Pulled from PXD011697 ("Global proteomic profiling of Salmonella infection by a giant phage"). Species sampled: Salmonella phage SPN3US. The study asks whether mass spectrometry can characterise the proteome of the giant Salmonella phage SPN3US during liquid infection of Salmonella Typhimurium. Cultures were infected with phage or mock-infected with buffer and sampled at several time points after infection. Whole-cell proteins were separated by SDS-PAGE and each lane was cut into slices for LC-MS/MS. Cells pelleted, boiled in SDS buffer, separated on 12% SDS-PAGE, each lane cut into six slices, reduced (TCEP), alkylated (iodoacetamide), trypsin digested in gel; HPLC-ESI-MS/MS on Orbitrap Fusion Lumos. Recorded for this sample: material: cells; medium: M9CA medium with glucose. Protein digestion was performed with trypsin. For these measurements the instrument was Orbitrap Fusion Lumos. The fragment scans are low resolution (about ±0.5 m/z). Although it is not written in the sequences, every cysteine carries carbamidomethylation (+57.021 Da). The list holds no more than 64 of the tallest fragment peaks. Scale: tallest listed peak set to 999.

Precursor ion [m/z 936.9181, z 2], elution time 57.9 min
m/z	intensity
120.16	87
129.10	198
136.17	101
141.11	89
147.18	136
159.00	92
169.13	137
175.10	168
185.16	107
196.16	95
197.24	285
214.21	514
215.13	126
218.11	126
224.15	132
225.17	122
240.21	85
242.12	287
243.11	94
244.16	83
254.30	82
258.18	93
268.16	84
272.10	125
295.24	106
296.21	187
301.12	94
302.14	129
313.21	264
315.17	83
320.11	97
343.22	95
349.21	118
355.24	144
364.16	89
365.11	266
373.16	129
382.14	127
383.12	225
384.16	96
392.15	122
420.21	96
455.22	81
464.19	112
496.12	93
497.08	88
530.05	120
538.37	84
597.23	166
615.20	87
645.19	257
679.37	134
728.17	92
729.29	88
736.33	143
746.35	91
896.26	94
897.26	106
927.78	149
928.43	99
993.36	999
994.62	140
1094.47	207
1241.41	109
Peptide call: QLASMTFTPCGSQDMAK
Probability: 99%
Alternative assignments: -
Mods: only the fixed ones
Molecular formula: C77H125N21O27S3
Calculated monoisotopic mass: 1871.8216 Da
Error: +0.0 ppm
Matched intensity: 48%
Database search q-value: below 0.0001
Observed mass: 1871.822 Da
Stretches of unproven order: Q1-L2, S4-T6, S12-Q13
Fragment matches: immonium F = 120.16, y(1)-H2O = 129.10, y(1) = 147.18, a(2) = 214.21, y(2) = 218.11, b(2)-H2O = 224.15, b(2) = 242.12, b(3)-H2O = 295.24, b(3)-NH3 = 296.21, b(3) = 313.21, y(3) = 349.21, b(4)-H2O = 382.14, b(4)-NH3 = 383.12, y(4) = 464.19, b(6)-NH3 = 615.20, y(6) = 679.37, y(7) = 736.33, y(8) = 896.26, precursor-H2O 2+ = 927.78, y(9) = 993.36, y(10) = 1094.47, y(11) = 1241.41